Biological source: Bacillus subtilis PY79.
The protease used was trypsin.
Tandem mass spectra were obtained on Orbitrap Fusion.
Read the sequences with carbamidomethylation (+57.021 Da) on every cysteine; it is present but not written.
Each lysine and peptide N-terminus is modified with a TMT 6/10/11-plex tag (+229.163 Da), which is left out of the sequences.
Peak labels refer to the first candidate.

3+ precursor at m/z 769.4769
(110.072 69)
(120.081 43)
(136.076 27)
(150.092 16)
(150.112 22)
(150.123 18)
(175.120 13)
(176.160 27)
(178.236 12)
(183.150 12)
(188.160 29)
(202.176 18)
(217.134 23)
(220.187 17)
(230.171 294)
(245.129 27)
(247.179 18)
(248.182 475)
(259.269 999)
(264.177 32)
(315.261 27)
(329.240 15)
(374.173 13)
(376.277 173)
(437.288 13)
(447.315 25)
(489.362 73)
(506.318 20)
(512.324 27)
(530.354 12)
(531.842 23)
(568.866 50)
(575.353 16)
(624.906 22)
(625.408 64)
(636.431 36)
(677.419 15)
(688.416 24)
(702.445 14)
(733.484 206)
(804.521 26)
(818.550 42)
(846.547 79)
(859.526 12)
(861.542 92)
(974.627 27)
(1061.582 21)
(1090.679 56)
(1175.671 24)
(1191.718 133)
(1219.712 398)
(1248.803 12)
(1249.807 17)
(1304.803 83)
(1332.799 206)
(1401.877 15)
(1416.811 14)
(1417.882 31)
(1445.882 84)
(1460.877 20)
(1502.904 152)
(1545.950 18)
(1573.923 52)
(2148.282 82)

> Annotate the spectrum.
120.081 [imm F], 230.171 [tag ion], 374.173 [int(PFE)], 376.277 [y1], 489.362 [y2], 636.431 [y3], 733.484 [y4], 804.521 [y5], 818.550 [a4], 846.547 [b4], 861.542 [y6], 974.627 [y7], 1090.679 [b6], 1191.718 [a7], 1219.712 [b7], 1304.803 [a8], 1332.799 [b8], 1417.882 [a9], 1445.882 [b9], 1460.877 [y11], 1502.904 [b10]

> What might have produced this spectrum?
GTTKPFELIGAPFIK
Probability correct: 99%
Next best: none

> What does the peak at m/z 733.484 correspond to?
The ion y4 gives the peak at m/z 733.484; it corresponds to the last 4 residues (PFIK), charge 1+.